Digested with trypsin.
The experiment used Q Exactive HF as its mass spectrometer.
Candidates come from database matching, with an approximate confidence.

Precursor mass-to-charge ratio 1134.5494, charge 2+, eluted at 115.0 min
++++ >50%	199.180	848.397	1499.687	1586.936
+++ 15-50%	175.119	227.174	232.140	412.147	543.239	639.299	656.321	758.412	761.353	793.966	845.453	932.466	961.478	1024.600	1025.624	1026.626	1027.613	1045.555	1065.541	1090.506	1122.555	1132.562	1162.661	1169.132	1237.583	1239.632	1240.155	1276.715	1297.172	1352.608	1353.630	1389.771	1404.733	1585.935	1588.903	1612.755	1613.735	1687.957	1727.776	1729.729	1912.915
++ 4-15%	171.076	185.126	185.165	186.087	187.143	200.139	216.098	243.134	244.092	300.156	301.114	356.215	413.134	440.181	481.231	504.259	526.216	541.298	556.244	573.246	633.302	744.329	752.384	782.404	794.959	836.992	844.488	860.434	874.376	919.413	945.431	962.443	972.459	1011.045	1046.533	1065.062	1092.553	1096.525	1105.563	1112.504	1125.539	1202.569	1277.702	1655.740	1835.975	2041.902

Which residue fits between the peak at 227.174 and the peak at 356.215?
The interval measures 129.041 and matches glutamate (E), residue mass 129.043.

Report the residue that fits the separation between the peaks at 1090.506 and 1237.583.
For a gap of 147.077, the match is phenylalanine (F), with residue mass 147.068.

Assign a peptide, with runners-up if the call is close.
IIENADIFDFELSQEDIEK (near certain, 99%)

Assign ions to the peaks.
y4 504.259
y5 633.302
y6 761.353
y7 848.397
y8 961.478
y9 1090.506
y10 1237.583
y11 1352.608
y12 1499.687
y13 1612.755
y14 1727.776
y17 2041.902
b2 227.174
b3 356.215
b5 541.298
b6 656.321
y6-17 744.329
b6-17 639.299
b7-17 752.384
a2 199.180
parent-18^2 1125.539
int NAD 301.114

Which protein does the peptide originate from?
Glyoxal/methylglyoxal reductase (BATR1942_14645, A0ABM5M157), residues 239 to 257.